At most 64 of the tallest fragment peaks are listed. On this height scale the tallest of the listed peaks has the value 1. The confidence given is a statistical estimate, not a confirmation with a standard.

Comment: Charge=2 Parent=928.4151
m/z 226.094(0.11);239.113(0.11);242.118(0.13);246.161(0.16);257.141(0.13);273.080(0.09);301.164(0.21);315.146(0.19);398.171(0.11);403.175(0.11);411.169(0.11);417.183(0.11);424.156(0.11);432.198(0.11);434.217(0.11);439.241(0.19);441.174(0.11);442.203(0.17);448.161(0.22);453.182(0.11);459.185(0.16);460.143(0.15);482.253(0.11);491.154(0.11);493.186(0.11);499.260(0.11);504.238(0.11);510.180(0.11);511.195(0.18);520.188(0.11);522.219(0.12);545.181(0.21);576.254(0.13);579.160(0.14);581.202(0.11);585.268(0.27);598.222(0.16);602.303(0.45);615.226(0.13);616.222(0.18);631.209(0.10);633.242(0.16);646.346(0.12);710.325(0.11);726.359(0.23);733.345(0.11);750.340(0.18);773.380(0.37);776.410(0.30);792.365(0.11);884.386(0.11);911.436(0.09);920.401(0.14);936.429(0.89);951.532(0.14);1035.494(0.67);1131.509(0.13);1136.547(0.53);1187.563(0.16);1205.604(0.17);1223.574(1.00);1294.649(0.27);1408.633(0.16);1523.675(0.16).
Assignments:
  434.217 y4
  602.303 y6
  936.429 y9
  1035.494 y10
  1136.547 y11
  1223.574 y12
  1408.633 y14
  1523.675 y15
  448.161 b5
  633.242 b7
  920.401 b10
  417.183 y4-NH3
  585.268 y6-NH3
  545.181 b6-NH3
  615.226 b7-H2O
  616.222 b7-NH3
Matches:
* SSSADNASTVYGNPAGMAR - near certain, 99%
Modifications: none; Explained intensity: 44%; Backbone bonds with an ion: 8 of 18

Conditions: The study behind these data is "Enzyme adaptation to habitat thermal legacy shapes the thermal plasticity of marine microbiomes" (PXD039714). Digest: trypsin. Instrument of acquisition: TripleTOF 5600.